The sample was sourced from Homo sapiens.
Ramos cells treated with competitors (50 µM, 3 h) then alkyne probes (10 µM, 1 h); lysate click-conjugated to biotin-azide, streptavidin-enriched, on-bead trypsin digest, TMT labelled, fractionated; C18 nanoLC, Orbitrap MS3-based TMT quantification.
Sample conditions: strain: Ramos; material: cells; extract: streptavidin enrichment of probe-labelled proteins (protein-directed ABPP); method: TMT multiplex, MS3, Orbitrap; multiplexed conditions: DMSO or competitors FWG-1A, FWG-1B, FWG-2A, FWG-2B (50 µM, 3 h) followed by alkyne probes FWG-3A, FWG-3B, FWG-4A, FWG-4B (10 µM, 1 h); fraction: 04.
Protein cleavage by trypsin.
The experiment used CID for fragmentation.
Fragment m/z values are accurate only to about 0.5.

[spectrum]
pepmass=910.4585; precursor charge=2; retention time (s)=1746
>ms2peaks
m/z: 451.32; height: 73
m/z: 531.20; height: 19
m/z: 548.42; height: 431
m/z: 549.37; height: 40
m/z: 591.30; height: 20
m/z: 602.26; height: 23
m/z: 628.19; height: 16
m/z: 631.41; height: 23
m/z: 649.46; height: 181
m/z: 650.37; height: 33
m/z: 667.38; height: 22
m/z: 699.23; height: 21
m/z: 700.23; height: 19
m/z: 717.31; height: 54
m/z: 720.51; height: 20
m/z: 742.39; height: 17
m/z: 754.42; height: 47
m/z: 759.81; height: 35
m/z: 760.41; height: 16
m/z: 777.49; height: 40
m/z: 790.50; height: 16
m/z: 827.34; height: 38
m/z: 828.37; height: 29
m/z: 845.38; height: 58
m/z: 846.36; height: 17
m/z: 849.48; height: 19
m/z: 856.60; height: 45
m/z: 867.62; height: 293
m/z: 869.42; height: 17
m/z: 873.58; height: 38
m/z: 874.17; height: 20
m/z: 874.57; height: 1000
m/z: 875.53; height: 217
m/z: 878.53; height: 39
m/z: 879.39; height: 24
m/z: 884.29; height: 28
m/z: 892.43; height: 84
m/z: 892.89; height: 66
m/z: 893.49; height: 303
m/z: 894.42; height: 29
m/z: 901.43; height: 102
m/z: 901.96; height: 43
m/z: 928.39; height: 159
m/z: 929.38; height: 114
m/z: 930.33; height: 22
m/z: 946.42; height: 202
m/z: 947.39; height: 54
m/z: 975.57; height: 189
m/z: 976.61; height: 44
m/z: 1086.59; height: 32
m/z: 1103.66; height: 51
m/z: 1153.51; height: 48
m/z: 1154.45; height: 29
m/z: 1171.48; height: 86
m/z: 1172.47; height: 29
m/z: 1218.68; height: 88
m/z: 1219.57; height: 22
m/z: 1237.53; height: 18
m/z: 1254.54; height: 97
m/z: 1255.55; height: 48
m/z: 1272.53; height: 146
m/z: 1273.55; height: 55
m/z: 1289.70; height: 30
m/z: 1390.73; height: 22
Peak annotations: 451.32 y1 | 531.20 b4 | 548.42 y2 | 549.37 y2 M+1 | 602.26 b5 | 631.41 y3-H2O | 649.46 y3 | 650.37 y3 M+1 | 699.23 b6-H2O | 717.31 b6 | 720.51 y4 | 777.49 y5 | 827.34 b7-H2O | 845.38 b7 | 846.36 b7 M+1 | 856.60 y6-H2O | 874.57 y6 | 875.53 y6 M+1 | 901.43 p-H2O²⁺ | 928.39 b8-H2O | 946.42 b8 | 947.39 b8 M+1 | 975.57 y7 | 976.61 y7 M+1 | 1086.59 y8-NH3 | 1103.66 y8 | 1153.51 b11-H2O | 1171.48 b11 | 1172.47 b11 M+1 | 1218.68 y9 | 1219.57 y9 M+1 | 1254.54 b12-H2O | 1272.53 b12 | 1273.55 b12 M+1 | 1289.70 y10 | 1390.73 y11
Likeliest peptide: WDQTADQTPGATPK[TMTpro]
How sure: 0.99
Not ruled out: nothing close
Modified residues: a TMTpro tag on K14; Calculated mass: 1818.9073 Da; Matched intensity: 72%; Backbone bonds with an ion: 11 of 13; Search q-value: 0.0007; Protein: Splicing factor 3B subunit 1 (SF3B1, O75533); Position in protein: 200-213; Species: Homo sapiens